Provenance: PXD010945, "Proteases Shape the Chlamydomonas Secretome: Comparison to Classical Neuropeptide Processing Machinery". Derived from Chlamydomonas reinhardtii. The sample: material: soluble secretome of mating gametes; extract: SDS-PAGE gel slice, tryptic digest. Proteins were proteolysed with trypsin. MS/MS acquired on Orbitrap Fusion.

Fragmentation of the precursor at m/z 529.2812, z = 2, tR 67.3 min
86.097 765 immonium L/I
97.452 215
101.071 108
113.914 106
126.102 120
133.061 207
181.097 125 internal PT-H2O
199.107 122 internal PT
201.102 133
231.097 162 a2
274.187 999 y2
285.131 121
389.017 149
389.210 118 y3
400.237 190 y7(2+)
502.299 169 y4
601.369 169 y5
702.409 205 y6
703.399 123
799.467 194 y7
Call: EEPTVLDVR
Conf.: 99%
Formula: C45H76N12O17
Precursor mass error: +2.6 ppm
Bond coverage: 6 of 8
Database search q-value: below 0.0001
Species: Chlamydomonas reinhardtii
Precursor neutral mass: 1056.548 Da
Order not fixed by the main ion series: V8-R9